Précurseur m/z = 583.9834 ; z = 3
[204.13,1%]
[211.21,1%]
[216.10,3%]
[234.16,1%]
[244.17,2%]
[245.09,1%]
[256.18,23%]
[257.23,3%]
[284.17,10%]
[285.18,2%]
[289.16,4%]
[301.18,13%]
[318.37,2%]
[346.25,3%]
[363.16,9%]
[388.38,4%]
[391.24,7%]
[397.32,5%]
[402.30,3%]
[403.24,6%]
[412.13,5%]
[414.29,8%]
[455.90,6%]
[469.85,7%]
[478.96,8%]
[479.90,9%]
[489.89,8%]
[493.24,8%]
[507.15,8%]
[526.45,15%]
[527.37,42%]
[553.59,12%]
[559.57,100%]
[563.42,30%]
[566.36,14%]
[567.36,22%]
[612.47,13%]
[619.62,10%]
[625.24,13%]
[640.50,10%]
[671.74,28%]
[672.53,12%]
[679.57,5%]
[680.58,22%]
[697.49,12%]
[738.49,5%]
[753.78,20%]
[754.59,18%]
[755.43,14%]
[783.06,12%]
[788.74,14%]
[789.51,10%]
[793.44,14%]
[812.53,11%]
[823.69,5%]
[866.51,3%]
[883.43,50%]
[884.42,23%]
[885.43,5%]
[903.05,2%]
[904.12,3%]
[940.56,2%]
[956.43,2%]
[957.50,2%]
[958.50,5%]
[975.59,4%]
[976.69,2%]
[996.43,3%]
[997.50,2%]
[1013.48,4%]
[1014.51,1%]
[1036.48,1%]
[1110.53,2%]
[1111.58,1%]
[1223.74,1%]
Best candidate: (+57.02)-WFQQKYDGIILPGK
P(correct): 90%
Runners-up: none
Modifications: carbamidomethylation on the N-terminus; Theoretical neutral mass: 1748.9250 Da; Precursor mass error: +1.9 ppm; Matched intensity: 29%; Source protein: Large ribosomal subunit protein uL5 (RPL11, P62913); Protein positions: 165-178; Species: Homo sapiens; Neutral mass: 1748.928 Da
Peak annotations:
216.10,a1
284.17,y3-NH3
301.18,y3
363.16,a2
388.38,b5(2+)
391.24,b2
397.32,y4-NH3
414.29,y4
469.85,b6(2+)
527.37,y5
612.47,b9(2+)
640.50,y6
680.58,y12(2+)
697.49,y7
753.78,y13(2+)
793.44,b13-H2O(2+)
812.53,y8
958.50,y9-NH3
975.59,y9
976.69,y9 isotope
1110.53,b8
1111.58,b8 isotope

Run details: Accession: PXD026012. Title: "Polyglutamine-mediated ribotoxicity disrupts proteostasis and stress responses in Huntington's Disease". The study's record names Homo sapiens and Mus musculus. Conditions of this sample: method: CID, ion trap MS/MS peak list (MaxQuant). The digestion used trypsin. MS2 resolution: low (0.5 m/z tolerance).